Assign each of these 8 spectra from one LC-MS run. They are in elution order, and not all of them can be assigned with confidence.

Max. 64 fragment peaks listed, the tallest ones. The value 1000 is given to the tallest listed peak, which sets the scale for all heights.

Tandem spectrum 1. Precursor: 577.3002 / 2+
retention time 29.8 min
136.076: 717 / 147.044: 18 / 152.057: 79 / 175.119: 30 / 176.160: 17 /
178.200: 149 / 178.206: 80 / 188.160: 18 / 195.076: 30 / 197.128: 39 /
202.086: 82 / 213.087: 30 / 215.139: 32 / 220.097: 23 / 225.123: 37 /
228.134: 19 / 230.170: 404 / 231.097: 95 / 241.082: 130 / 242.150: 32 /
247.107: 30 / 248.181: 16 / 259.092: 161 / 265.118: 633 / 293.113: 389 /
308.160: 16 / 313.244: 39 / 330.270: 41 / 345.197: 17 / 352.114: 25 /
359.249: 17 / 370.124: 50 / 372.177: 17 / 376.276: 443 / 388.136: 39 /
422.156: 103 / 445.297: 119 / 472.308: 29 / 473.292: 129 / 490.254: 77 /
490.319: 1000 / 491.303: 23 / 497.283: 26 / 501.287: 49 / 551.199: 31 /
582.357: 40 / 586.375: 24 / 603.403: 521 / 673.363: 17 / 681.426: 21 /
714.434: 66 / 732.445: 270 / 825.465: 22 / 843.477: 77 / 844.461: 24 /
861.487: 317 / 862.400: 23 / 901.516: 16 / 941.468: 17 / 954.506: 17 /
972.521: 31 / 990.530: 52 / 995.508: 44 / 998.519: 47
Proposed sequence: YEEEINK[TMT6plex] (99%)
Theoretical neutral mass: 1152.5866 Da
Cleavages seen: 6 of 6
Annotated peaks:
- imm Y, 136.076
- internal IN, 228.134
- tag ion, 230.170
- internal EE-CO, 231.097
- internal EE-H2O, 241.082
- internal EE, 259.092
- a2+, 265.118
- b2+, 293.113
- y1-NH3+, 359.249
- internal EEE-H2O, 370.124
- internal EEI, 372.177
- y1+, 376.276
- internal EEE, 388.136
- b3+, 422.156
- y2-H2O+, 472.308
- y2-NH3+, 473.292
- y2+, 490.319
- b4+, 551.199
- y3-NH3+, 586.375
- y3+, 603.403
- y4-H2O+, 714.434
- y4+, 732.445
- y5-H2O+, 843.477
- y5-NH3+, 844.461
- y5+, 861.487
- y6-H2O+, 972.521
- y6+, 990.530

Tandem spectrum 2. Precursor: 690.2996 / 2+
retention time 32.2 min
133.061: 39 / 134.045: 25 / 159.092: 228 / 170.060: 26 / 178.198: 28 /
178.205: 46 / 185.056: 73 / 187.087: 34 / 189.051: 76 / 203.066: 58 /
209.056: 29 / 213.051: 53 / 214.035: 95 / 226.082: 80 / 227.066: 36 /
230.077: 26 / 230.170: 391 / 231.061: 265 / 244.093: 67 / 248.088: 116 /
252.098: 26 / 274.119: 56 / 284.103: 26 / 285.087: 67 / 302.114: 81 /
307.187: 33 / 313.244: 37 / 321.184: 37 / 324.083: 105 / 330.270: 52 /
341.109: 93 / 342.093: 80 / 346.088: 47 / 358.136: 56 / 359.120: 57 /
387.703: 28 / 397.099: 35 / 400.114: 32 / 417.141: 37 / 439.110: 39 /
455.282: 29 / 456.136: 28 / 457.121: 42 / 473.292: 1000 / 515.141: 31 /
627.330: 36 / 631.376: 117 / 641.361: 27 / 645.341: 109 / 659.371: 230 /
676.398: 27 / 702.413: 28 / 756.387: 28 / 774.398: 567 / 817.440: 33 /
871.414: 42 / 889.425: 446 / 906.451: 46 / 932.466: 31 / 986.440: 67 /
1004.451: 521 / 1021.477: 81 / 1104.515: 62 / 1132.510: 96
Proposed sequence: K[TMT6plex]DWDDDQND (95%)
Theoretical neutral mass: 1378.5840 Da
Cleavages seen: 7 of 8
Annotated peaks:
- y1+, 134.045
- imm W, 159.092
- y2-H2O+, 230.077
- tag ion, 230.170
- y2-NH3+, 231.061
- internal DQ, 244.093
- y2+, 248.088
- internal DW-CO, 274.119
- internal DW, 302.114
- a1+, 330.270
- internal DDD, 346.088
- y3-H2O+, 358.136
- y3-NH3+, 359.120
- b4++, 387.703
- internal DWD, 417.141
- b2-H2O+, 455.282
- b2+, 473.292
- a3+, 631.376
- b3-H2O+, 641.361
- b3+, 659.371
- b4-H2O+, 756.387
- b4+, 774.398
- b5-H2O+, 871.414
- b5+, 889.425
- b6-H2O+, 986.440
- b6+, 1004.451
- a7+, 1104.515
- b7+, 1132.510

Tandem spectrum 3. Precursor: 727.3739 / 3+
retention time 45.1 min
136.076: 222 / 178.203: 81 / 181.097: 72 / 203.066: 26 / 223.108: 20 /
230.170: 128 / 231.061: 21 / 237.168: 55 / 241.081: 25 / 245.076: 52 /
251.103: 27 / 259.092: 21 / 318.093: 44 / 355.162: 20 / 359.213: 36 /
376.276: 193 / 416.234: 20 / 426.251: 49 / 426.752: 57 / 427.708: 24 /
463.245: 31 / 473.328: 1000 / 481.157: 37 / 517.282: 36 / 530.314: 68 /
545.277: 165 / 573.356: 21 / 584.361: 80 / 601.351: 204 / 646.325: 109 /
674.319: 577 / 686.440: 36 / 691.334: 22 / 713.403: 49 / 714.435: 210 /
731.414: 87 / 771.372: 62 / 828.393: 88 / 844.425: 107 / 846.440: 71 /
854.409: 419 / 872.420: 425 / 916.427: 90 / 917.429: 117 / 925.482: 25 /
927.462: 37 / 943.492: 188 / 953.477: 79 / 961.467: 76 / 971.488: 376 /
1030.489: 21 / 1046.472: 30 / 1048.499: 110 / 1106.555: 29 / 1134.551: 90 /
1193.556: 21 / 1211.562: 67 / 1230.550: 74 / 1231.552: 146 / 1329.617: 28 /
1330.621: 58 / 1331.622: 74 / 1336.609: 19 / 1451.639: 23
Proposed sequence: [TMT6plex]-ATQAIHVGQEPEQWNSR (55%); or anything else (45%)
Annotated peaks:
- tag ion, 230.170
- b6++, 426.251
- b3+, 530.314
- a4+, 573.356
- b4+, 601.351
- a5+, 686.440
- b5+, 714.435
- y7+, 916.427
- y10+, 1230.550
- y11+, 1329.617

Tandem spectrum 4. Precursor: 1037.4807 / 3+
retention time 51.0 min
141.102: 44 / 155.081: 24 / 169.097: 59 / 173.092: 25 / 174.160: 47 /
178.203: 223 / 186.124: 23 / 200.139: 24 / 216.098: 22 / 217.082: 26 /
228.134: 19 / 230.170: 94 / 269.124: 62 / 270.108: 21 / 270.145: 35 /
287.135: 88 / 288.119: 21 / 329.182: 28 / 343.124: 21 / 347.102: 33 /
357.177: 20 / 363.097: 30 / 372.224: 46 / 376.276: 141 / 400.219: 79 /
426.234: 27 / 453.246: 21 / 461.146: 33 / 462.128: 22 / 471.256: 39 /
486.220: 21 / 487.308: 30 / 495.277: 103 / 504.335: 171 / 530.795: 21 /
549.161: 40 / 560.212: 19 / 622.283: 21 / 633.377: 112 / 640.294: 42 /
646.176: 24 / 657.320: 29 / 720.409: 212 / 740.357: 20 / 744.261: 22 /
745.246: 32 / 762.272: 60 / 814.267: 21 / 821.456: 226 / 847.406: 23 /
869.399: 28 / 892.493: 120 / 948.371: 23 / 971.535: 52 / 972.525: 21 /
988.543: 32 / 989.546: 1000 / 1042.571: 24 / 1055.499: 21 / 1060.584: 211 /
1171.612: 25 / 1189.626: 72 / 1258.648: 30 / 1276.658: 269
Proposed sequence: ATNLAGETESVSDC[Carbamidomethyl]ADNVSEAPATSEQK[TMT6plex] (99%)
Theoretical neutral mass: 3109.4196 Da
Cleavages seen: 15 of 27
Source protein: Lipopolysaccharide-responsive and beige-like anchor protein (Lrba, Q9ESE1)
Annotated peaks:
- internal AP-CO, 141.102
- b2-H2O+, 155.081
- internal AP, 169.097
- b2+, 173.092
- internal NL-CO, 200.139
- internal TN, 216.098
- internal ES, 217.082
- internal NL, 228.134
- tag ion, 230.170
- b3-H2O+, 269.124
- b3-NH3+, 270.108
- internal PAT, 270.145
- b3+, 287.135
- internal GET, 288.119
- internal TNL, 329.182
- internal DC[Carbamidomethyl]A, 347.102
- internal PATS, 357.177
- internal SDC[Carbamidomethyl], 363.097
- a4+, 372.224
- y1+, 376.276
- b4+, 400.219
- b5-H2O+, 453.246
- internal C[Carbamidomethyl]ADN, 461.146
- internal DC[Carbamidomethyl]AD, 462.128
- b5+, 471.256
- internal PATSE, 486.220
- y2-NH3+, 487.308
- y7++, 495.277
- y2+, 504.335
- y8++, 530.795
- y3+, 633.377
- b7-NH3+, 640.294
- b7+, 657.320
- y4+, 720.409
- b8-H2O+, 740.357
- y5+, 821.456
- b9-H2O+, 869.399
- y6+, 892.493
- y7-H2O+, 971.535
- y7-NH3+, 972.525
- y7+, 989.546
- y8-H2O+, 1042.571
- b11-H2O+, 1055.499
- y8+, 1060.584
- y9-H2O+, 1171.612
- y9+, 1189.626
- y10-H2O+, 1258.648
- y10+, 1276.658

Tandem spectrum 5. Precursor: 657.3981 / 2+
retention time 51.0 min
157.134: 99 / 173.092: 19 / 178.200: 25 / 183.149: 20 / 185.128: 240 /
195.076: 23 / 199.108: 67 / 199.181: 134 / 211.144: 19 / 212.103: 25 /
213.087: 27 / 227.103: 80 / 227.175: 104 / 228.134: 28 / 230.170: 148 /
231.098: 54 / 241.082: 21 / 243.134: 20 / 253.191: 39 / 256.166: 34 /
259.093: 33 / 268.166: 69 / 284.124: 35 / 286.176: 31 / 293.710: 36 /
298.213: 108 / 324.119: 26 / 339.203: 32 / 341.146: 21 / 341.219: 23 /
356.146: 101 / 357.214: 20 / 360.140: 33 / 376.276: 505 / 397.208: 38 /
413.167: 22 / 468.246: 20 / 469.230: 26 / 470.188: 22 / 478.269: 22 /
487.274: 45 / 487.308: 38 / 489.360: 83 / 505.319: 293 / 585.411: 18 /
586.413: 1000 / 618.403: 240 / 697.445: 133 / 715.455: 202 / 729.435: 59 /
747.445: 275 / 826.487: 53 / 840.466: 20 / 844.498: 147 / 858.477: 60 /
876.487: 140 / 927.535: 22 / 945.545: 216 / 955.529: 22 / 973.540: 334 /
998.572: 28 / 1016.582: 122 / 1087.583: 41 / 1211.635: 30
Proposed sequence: LALATEEPIK[TMT6plex] (99%)
Theoretical neutral mass: 1312.7805 Da
Cleavages seen: 8 of 9
Source protein: Ectonucleotide pyrophosphatase/phosphodiesterase family member 3 (Enpp3, Q6DYE8)
Annotated peaks:
- a2+, 157.134
- internal AT, 173.092
- internal PI-CO, 183.149
- b2+, 185.128
- internal EP-CO, 199.108
- internal PI, 211.144
- internal TE-H2O, 213.087
- internal EP, 227.103
- tag ion, 230.170
- internal TE, 231.098
- internal EE-H2O, 241.082
- internal ALA, 256.166
- internal EE, 259.093
- internal LAT-H2O, 268.166
- internal LAT, 286.176
- b3+, 298.213
- internal EEP, 356.146
- internal ALAT, 357.214
- internal TEE, 360.140
- y1+, 376.276
- internal EEPI, 469.230
- y2+, 489.360
- y3+, 586.413
- y4-H2O+, 697.445
- y4+, 715.455
- y5-H2O+, 826.487
- y5+, 844.498
- y6-H2O+, 927.535
- y6+, 945.545
- y7-H2O+, 998.572
- y7+, 1016.582

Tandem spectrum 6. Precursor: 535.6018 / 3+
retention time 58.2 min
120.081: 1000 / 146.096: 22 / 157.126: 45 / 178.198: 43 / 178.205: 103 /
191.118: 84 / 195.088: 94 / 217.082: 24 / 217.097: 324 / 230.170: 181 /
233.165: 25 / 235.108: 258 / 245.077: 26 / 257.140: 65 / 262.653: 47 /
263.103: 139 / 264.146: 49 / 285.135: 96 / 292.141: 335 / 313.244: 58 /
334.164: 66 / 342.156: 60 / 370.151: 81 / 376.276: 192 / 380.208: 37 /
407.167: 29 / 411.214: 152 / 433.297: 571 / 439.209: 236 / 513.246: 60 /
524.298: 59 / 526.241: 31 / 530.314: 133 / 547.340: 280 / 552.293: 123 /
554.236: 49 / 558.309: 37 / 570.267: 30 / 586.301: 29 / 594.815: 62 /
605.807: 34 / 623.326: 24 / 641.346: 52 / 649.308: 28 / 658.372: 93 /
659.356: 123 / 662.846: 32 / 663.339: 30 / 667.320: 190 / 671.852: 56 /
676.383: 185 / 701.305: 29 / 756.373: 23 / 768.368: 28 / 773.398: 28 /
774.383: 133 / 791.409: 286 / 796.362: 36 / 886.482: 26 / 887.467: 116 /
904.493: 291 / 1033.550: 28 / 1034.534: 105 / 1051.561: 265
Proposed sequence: FDPGHFLDENGK[TMT6plex] (99%)
Theoretical neutral mass: 1603.7834 Da
Cleavages seen: 10 of 11
Annotated peaks:
- imm F, 120.081
- internal GH, 195.088
- internal DE-CO, 217.082
- tag ion, 230.170
- a2+, 235.108
- internal DE, 245.077
- internal HF-CO, 257.140
- b2+, 263.103
- internal HF, 285.135
- internal PGH, 292.141
- internal GHF, 342.156
- y1+, 376.276
- internal DPGH, 407.167
- y2+, 433.297
- internal PGHF, 439.209
- internal HFLD, 513.246
- a5+, 526.241
- y3-NH3+, 530.314
- y3+, 547.340
- internal PGHFL, 552.293
- b5+, 554.236
- y8-NH3++, 586.301
- y8++, 594.815
- y9++, 623.326
- y4-H2O+, 658.372
- y4-NH3+, 659.356
- y10-H2O++, 662.846
- y10-NH3++, 663.339
- internal PGHFLD, 667.320
- y10++, 671.852
- y4+, 676.383
- b6+, 701.305
- y5-H2O+, 773.398
- y5-NH3+, 774.383
- y5+, 791.409
- y6-H2O+, 886.482
- y6-NH3+, 887.467
- y6+, 904.493
- y7-H2O+, 1033.550
- y7-NH3+, 1034.534
- y7+, 1051.561

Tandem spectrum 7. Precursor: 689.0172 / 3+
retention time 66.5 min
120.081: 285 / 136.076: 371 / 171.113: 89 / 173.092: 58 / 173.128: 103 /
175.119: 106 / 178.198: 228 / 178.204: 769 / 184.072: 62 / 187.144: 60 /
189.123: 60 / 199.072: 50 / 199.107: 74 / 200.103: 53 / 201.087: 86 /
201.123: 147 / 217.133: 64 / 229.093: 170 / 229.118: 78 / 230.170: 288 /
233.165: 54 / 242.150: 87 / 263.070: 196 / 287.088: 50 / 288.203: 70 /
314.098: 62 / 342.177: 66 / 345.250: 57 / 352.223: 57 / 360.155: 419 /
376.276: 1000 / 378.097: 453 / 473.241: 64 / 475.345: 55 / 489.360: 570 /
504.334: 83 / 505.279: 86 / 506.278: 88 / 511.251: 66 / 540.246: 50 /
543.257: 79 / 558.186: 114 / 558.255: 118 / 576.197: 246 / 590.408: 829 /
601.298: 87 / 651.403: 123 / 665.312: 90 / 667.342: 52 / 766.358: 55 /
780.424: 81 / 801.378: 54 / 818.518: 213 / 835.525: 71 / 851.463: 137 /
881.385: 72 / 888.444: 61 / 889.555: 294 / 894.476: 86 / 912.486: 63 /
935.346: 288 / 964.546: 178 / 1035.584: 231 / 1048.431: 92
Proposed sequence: M[Oxidation]DDPTPFDIQAEVTLK[TMT6plex] (99%)
Theoretical neutral mass: 2064.0288 Da
Cleavages seen: 10 of 15
Source protein: Carbonyl reductase [NADPH] 3 (Cbr3, Q8K354)
Annotated peaks:
- imm F, 120.081
- internal PT-CO, 171.113
- internal AE-CO, 173.092
- internal VT-CO, 173.128
- b2-CH4SO+, 199.072
- internal PT, 199.107
- internal QA, 200.103
- internal AE, 201.087
- internal VT, 201.123
- internal DI, 229.118
- tag ion, 230.170
- internal IQ, 242.150
- b2+, 263.070
- b3-CH4SO+, 314.098
- internal PFD, 360.155
- y1+, 376.276
- b3+, 378.097
- internal PFDI, 473.241
- y2+, 489.360
- b5-H2O+, 558.186
- internal PTPFD, 558.255
- b5+, 576.197
- y3+, 590.408
- internal PFDIQ, 601.298
- y5+, 818.518
- y6+, 889.555
- b8+, 935.346
- b9+, 1048.431

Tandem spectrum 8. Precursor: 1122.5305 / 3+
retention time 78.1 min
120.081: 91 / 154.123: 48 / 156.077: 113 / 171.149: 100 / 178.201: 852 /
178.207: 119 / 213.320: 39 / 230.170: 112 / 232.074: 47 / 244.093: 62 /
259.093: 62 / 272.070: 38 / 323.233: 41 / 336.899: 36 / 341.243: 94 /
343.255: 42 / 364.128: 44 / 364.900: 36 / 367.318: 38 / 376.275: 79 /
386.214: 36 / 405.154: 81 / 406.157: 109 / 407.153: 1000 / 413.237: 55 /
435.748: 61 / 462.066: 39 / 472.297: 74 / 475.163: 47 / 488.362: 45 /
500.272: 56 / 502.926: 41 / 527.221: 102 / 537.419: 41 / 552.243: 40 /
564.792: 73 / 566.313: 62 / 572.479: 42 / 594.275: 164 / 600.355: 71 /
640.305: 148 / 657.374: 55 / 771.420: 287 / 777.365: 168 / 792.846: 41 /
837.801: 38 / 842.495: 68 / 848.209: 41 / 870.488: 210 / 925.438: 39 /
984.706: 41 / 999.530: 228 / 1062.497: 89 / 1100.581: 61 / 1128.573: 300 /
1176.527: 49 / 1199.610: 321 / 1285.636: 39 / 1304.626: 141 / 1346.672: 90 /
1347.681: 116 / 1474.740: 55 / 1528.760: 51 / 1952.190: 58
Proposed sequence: [TMT6plex]-LEQGNVEEAFQC[Carbamidomethyl]ADQILEGEVHLGGQEH (99%)
Theoretical neutral mass: 3364.5833 Da
Cleavages seen: 17 of 27
Source protein: Aldehyde oxidase 3 (Aox3, G3X982)
Cleavage: one end was not made by the enzyme
Annotated peaks:
- imm F, 120.081
- y1+, 156.077
- tag ion, 230.170
- b1+, 343.255
- internal ILEG, 413.237
- b2+, 472.297
- internal QC[Carbamidomethyl]AD, 475.163
- y5+, 527.221
- b3+, 600.355
- y6+, 640.305
- b4+, 657.374
- b5+, 771.420
- y7+, 777.365
- a6+, 842.495
- b6+, 870.488
- b7+, 999.530
- y10+, 1062.497
- a8+, 1100.581
- b8+, 1128.573
- b9+, 1199.610
- y12+, 1304.626
- b10+, 1346.672
- b10+ isotope, 1347.681
- b11+, 1474.740

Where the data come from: The sample is from Mus musculus. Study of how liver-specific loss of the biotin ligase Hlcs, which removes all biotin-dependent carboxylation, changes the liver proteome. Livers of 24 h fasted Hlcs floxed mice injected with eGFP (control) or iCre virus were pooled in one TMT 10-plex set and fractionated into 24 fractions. Conditions of this sample: run type: fraction series; material: liver; genotype: Hlcs floxed; time: 24 h fasted; tmt mix: eGFP-injected control and iCre-injected Hlcs liver knockout; fraction: 19. The protease used was trypsin. Precursors were fragmented using HCD; instrument: Orbitrap Fusion Lumos.